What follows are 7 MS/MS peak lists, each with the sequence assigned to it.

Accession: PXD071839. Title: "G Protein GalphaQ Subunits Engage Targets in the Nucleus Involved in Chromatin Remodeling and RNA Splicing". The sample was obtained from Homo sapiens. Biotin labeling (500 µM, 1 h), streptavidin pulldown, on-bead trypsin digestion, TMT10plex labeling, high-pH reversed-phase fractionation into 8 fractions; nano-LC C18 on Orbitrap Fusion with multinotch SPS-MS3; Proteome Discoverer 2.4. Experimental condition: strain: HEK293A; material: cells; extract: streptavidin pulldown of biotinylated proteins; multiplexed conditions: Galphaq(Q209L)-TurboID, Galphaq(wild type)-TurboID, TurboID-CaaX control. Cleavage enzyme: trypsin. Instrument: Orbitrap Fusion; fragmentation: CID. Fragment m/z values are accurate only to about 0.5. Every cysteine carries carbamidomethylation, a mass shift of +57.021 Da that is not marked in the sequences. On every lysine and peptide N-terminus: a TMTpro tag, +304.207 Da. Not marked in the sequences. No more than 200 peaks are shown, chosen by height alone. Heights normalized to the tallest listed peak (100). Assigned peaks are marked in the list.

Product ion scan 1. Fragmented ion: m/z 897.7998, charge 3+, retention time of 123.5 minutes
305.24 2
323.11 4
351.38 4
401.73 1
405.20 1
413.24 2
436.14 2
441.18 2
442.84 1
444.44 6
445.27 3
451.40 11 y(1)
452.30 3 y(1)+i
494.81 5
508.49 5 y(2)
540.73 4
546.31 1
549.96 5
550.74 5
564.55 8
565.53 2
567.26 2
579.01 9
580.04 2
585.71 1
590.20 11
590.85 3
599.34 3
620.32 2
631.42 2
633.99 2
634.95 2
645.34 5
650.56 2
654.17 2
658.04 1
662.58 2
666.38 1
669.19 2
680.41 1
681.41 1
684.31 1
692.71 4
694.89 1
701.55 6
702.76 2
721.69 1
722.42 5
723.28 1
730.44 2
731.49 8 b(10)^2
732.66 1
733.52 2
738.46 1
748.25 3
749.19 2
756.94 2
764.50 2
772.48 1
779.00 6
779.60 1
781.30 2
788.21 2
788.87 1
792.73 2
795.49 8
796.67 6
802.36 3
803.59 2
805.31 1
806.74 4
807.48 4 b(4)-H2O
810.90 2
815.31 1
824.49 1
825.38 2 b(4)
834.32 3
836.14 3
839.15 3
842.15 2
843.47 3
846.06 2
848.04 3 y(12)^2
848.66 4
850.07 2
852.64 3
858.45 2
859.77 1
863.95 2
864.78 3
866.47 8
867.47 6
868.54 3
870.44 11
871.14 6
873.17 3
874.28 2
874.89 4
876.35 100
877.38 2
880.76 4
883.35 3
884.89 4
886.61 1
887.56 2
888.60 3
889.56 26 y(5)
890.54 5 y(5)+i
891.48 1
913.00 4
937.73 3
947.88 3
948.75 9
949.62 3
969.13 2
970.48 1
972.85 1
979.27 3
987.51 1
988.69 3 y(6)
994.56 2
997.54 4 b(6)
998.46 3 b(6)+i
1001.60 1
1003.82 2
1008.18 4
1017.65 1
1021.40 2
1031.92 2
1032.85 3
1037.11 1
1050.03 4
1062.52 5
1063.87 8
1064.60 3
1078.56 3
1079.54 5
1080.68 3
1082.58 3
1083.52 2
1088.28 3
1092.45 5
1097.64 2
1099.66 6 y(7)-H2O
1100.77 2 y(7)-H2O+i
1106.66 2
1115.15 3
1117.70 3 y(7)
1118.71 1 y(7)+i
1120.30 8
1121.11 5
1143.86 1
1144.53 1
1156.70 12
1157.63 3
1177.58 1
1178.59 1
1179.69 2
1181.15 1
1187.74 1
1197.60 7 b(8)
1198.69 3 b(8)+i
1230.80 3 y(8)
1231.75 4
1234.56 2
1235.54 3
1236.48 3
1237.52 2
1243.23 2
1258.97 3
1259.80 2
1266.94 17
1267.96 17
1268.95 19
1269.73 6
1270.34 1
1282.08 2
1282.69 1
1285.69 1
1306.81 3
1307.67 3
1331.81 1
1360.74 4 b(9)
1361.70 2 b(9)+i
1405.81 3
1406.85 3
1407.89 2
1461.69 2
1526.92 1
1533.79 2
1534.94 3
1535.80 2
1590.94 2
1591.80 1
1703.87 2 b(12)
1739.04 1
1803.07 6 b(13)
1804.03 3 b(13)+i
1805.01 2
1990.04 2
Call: NNEYGDTVYTIEVPFHGK (confidence 0.99)
Bond coverage: 10 of 17 | Stretches of unproven order: N1-Y4, G5-D6, T7-V8, P14-H16

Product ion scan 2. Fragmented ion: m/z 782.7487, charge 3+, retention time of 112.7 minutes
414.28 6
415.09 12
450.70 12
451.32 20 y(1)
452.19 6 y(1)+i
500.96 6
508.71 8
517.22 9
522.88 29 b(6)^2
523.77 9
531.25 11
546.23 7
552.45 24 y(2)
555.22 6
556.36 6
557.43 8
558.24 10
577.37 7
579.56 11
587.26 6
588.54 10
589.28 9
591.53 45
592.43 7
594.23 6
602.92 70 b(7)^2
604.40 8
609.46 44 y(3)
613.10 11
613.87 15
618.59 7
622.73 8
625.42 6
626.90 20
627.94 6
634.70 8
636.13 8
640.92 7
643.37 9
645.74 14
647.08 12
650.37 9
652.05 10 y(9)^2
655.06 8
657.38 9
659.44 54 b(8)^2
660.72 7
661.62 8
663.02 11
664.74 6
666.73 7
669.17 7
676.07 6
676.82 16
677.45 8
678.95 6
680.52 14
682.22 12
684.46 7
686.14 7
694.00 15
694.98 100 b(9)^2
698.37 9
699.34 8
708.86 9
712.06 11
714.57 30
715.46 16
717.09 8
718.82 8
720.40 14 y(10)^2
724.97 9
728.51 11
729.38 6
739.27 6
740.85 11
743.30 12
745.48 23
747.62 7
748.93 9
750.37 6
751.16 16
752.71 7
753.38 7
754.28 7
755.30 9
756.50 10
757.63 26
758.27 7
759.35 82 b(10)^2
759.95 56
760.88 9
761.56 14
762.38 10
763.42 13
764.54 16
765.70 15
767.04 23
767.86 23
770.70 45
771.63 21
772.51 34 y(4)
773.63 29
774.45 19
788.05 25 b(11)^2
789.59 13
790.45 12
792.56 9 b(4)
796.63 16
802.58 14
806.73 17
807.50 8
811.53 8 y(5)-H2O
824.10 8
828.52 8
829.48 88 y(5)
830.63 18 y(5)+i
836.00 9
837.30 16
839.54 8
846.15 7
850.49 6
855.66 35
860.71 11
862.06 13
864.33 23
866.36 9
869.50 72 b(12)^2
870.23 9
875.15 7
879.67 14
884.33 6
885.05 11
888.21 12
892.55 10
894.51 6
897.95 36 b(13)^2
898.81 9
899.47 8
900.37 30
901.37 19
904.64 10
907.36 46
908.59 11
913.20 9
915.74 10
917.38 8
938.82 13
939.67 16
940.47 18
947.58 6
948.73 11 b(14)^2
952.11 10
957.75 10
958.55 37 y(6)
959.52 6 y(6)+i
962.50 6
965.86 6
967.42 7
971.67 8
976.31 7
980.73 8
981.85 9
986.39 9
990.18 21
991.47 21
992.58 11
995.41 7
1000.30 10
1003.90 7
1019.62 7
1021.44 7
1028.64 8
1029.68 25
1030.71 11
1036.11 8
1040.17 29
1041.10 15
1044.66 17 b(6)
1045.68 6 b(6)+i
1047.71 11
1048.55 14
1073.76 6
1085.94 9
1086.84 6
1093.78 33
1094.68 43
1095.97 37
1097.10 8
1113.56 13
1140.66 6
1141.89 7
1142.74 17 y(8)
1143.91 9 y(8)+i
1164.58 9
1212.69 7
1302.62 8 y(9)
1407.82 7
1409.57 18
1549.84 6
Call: VFLQDHCLAEGYGTK (confidence 0.99)
Bond coverage: 11 of 14 | Stretches of unproven order: V1-Q4

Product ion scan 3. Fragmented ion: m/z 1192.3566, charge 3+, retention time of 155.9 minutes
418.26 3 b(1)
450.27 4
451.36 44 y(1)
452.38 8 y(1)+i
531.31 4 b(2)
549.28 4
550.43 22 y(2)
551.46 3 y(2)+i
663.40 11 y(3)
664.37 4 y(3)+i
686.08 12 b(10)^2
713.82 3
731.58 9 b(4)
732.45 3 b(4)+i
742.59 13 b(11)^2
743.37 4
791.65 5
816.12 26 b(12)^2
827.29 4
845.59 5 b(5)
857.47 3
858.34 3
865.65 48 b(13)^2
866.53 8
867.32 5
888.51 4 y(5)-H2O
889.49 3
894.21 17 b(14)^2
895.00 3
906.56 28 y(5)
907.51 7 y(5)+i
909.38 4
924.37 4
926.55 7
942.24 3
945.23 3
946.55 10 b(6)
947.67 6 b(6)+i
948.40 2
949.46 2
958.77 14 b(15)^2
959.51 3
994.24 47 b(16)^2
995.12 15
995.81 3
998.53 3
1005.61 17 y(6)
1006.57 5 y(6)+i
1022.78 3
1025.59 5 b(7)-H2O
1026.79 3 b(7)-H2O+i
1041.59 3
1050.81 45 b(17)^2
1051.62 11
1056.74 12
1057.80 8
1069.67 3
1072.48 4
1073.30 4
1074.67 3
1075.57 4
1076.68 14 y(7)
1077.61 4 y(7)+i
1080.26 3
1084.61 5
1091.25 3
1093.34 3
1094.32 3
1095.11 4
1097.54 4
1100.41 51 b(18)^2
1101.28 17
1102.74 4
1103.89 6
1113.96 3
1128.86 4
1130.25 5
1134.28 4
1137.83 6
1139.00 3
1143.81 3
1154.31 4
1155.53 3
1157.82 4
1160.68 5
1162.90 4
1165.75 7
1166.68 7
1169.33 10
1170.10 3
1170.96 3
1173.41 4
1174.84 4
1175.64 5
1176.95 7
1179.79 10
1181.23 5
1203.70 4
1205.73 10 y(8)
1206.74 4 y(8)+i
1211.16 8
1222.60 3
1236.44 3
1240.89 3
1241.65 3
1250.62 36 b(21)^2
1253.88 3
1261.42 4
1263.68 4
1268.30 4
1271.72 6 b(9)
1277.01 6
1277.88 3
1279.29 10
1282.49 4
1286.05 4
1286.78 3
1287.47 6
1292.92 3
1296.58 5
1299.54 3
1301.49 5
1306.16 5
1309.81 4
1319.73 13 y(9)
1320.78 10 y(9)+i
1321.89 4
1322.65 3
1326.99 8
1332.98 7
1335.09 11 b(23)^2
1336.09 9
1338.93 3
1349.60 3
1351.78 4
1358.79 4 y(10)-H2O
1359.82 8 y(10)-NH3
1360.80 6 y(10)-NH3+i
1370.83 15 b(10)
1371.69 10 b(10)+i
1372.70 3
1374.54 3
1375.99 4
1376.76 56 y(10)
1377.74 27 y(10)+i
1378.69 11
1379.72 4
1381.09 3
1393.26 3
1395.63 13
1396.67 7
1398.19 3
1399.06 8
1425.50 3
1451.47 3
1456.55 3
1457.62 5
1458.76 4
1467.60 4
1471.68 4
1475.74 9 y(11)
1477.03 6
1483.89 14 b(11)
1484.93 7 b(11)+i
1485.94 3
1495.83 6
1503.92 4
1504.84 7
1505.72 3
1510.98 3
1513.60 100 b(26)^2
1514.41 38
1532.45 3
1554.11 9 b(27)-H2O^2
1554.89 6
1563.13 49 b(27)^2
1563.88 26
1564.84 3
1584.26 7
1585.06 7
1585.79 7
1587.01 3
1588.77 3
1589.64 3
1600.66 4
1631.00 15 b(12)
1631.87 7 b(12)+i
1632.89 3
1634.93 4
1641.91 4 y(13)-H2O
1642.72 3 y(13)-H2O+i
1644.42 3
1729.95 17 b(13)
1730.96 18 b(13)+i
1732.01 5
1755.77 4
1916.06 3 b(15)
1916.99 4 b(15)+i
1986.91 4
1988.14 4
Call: LITVNTPDLVLFVGEALVGNEAVDQLVK (confidence 0.99)
Bond coverage: 23 of 27 | Stretches of unproven order: T3-V4, P7-L9, D24-Q25

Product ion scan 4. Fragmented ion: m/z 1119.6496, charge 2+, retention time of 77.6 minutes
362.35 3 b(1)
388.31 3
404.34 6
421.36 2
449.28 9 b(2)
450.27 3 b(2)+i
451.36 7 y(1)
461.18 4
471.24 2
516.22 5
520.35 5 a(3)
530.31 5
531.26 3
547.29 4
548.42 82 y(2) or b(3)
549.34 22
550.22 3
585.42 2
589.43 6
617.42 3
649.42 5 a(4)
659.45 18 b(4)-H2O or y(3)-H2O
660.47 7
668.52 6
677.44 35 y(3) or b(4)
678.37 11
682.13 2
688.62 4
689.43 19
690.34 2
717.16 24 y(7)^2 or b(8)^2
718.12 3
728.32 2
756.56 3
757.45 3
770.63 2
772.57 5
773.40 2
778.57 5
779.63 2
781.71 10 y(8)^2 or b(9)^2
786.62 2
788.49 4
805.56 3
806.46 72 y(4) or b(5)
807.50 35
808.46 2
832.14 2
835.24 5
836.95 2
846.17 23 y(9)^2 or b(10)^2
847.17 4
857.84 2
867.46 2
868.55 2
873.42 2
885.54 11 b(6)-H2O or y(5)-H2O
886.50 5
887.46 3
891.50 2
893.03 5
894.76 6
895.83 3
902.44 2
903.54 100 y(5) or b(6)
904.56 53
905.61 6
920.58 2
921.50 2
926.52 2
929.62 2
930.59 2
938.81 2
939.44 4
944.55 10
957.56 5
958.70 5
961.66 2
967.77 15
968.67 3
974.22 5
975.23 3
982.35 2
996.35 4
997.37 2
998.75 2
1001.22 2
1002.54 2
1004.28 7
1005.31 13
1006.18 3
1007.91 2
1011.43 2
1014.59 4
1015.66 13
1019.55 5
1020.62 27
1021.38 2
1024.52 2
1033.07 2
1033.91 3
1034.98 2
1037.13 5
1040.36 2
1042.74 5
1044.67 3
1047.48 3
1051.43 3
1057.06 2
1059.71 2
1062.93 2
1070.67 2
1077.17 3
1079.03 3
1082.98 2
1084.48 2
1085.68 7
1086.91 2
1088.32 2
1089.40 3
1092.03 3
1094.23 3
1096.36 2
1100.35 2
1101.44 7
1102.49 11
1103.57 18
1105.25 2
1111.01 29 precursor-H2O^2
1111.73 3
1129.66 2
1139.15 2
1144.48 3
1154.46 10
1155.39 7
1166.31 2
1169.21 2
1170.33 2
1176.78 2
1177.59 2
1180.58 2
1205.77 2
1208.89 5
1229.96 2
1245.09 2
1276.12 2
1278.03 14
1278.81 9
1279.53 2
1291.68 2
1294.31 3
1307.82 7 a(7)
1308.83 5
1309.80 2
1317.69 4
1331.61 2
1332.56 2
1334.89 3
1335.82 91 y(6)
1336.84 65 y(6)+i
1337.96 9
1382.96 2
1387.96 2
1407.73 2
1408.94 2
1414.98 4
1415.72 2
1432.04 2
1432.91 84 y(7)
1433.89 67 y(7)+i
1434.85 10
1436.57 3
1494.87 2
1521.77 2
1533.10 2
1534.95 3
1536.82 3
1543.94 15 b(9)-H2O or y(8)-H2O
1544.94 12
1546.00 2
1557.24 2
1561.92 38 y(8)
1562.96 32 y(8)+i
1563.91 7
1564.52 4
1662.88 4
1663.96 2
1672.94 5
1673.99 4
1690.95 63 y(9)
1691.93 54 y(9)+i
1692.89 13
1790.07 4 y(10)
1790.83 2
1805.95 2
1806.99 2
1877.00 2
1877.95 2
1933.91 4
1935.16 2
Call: GSVEEPKPEEPK (confidence 0.99)
Bond coverage: 7 of 11 | Stretches of unproven order: K7-P11

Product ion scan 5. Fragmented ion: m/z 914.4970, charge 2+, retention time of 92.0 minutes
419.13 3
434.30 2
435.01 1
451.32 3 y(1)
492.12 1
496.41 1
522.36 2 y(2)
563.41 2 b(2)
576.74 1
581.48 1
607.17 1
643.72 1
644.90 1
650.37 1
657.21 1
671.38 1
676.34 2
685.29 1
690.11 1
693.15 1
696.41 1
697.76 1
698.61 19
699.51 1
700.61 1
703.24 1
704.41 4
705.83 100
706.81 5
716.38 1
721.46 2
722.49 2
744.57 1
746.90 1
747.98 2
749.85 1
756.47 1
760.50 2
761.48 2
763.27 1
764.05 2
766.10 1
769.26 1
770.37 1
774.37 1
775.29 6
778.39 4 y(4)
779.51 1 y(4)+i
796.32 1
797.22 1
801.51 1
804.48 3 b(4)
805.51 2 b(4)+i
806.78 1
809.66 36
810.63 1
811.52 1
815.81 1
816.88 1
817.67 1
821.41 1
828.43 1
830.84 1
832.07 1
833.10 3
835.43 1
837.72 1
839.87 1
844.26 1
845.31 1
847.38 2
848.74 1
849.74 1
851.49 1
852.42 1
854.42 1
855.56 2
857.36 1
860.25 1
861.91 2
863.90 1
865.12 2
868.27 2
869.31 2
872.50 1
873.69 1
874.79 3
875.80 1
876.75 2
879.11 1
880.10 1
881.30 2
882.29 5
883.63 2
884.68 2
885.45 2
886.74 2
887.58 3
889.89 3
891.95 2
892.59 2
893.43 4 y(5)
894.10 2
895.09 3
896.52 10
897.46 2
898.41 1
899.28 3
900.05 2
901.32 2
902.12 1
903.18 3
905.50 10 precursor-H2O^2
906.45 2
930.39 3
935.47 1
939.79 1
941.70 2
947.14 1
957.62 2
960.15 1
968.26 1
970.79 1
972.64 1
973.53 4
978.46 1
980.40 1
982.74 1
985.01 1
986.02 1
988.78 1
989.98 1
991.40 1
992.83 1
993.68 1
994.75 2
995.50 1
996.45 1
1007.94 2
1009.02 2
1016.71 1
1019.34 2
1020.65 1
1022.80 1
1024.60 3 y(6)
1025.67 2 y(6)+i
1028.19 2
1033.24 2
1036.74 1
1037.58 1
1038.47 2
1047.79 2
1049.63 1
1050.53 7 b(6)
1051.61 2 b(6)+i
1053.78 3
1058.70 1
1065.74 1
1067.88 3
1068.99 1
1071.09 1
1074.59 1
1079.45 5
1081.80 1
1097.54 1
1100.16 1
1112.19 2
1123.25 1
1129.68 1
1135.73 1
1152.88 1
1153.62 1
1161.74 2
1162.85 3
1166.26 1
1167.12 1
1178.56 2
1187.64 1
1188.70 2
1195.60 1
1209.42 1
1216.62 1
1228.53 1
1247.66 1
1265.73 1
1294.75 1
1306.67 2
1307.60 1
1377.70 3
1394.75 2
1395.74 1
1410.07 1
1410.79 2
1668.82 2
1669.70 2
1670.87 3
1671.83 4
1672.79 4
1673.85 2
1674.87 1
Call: EELQMDQQAK (confidence 0.90)
Bond coverage: 6 of 9 | Stretches of unproven order: E1-E2, L3-Q4

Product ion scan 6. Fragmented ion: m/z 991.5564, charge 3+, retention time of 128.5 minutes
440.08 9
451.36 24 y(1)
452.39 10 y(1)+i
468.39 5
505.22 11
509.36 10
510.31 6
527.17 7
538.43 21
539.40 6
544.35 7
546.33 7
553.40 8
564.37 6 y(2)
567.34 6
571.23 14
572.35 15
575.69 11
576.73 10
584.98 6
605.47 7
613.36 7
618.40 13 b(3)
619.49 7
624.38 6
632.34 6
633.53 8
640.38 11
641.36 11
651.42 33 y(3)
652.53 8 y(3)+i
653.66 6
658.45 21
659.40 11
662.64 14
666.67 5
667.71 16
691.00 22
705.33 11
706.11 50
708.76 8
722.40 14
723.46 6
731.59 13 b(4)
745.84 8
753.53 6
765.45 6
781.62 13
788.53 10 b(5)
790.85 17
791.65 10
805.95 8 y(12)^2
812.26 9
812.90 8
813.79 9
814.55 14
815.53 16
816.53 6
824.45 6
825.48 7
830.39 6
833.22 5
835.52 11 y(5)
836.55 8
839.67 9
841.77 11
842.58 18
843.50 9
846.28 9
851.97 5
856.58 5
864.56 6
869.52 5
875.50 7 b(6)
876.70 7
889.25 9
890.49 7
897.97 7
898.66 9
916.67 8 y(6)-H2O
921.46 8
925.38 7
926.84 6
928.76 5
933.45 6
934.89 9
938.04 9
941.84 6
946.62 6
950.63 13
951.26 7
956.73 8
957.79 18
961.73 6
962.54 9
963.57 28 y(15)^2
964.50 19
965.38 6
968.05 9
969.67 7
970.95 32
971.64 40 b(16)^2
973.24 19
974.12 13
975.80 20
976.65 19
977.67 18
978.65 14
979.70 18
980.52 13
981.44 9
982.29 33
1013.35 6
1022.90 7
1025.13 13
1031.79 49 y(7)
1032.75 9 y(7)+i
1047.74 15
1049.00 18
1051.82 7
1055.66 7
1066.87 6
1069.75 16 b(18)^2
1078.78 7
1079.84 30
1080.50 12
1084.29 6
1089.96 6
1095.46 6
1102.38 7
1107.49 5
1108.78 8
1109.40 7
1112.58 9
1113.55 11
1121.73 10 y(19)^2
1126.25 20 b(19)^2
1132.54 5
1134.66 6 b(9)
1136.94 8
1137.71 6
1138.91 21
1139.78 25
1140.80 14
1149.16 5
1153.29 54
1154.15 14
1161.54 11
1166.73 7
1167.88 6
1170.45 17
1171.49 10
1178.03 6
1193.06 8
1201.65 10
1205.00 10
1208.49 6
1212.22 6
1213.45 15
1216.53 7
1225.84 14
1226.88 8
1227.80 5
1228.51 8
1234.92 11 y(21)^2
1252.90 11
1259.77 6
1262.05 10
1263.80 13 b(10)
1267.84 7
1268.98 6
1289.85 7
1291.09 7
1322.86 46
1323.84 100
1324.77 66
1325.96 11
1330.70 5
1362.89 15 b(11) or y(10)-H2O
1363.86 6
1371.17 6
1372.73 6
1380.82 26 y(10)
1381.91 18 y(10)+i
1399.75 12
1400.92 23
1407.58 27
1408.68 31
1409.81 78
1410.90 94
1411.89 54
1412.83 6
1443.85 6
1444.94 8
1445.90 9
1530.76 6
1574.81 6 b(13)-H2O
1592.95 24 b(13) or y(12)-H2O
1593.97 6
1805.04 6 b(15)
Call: SILLGSGDSEVTEPDHPVLASIK (confidence 0.99)
Bond coverage: 17 of 22 | Stretches of unproven order: S1-I2, G7-D8, T12-E13, P14-D15, P17-V18

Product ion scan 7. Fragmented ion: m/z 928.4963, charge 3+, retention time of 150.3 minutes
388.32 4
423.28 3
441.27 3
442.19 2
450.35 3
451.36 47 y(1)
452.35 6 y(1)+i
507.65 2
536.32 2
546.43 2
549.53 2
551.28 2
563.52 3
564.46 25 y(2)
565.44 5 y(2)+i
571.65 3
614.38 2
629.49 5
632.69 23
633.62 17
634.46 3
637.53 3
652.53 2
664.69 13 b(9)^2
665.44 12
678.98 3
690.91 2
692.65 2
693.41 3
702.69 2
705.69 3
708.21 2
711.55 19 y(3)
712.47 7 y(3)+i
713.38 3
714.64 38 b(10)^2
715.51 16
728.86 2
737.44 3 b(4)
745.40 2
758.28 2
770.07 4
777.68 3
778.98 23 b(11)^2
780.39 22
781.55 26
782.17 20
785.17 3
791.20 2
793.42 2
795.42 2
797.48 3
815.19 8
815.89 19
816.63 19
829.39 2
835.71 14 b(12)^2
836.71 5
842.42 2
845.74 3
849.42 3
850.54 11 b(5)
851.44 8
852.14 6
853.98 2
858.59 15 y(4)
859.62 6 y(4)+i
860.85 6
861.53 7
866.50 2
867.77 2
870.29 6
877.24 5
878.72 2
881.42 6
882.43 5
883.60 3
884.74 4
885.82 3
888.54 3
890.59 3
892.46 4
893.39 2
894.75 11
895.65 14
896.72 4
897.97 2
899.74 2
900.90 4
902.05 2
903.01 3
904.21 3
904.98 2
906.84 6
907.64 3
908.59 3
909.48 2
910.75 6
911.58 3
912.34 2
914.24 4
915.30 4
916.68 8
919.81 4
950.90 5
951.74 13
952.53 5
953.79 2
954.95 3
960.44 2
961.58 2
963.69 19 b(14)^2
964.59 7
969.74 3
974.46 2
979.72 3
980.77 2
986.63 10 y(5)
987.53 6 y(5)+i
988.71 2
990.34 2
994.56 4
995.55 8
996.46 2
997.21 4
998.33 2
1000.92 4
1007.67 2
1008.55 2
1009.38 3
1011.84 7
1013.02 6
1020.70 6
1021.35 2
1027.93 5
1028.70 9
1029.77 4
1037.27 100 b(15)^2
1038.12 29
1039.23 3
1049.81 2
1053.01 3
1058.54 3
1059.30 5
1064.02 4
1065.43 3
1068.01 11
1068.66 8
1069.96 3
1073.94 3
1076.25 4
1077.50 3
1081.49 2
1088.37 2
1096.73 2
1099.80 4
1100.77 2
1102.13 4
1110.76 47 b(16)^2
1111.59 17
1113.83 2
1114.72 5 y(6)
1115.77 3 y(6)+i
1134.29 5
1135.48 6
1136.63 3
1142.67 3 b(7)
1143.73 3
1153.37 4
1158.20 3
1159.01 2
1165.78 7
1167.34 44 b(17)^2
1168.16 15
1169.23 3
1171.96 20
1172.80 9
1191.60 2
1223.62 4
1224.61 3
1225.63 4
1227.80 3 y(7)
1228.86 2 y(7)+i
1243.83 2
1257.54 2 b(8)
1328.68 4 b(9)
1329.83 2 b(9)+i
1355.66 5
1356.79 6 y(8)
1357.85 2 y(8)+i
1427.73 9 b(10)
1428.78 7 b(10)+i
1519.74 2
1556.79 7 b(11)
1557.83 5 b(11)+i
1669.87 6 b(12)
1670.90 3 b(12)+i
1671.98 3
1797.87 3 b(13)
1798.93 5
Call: TDSEIYEDAVELQQFFIK (confidence 0.90)
Bond coverage: 13 of 17 | Stretches of unproven order: T1-E4, Y6-E7